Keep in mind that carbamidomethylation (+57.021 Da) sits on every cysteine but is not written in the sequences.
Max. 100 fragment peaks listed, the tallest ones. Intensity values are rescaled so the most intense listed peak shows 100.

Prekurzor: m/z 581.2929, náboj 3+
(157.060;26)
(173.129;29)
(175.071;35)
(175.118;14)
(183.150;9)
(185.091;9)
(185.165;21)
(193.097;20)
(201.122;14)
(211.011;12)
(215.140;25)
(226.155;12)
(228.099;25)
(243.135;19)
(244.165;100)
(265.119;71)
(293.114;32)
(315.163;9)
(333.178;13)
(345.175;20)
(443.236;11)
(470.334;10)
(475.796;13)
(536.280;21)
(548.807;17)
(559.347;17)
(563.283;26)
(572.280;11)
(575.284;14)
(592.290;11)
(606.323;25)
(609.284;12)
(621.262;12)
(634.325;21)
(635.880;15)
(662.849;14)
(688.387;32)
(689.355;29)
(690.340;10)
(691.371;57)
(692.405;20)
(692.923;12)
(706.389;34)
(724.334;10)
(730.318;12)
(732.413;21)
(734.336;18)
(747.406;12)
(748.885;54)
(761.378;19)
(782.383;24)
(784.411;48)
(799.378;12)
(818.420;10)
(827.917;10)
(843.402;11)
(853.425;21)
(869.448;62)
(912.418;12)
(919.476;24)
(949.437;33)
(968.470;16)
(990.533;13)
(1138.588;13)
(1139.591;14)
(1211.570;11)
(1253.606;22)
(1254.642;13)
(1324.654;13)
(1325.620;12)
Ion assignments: 157.06 b2-H2O, 175.07 b2, 226.16 y2-H2O, 228.10 b3-H2O, 244.17 y2, 470.33 y4, 548.81 y11^2+, 575.28 prec-H2O^3+, 606.32 y12^2+, 691.37 y14^2+, 748.89 y15^2+, 784.41 y16^2+, 827.92 y17^2+
Putative peptide: SSADGLDSGRGPGDLLPK
Confidence in the match: 0.90
Elemental formula: C72H120N22O28
Theoretical neutral mass: 1740.8642 Da
Intensity explained: 29%
Bonds covered: 8 of 17
Stretches of unproven order: G5-L6, S8-D14, P17-K18

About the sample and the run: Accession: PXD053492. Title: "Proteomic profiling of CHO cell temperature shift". Sample from Cricetulus griseus. Experimental condition: strain: CHO-K1 (monoclonal antibody producing); material: cells; medium: SFM-II; treatment: 37 °C (no shift). Proteolytic enzyme: trypsin. Spectra from Orbitrap Eclipse, fragmentation method HCD.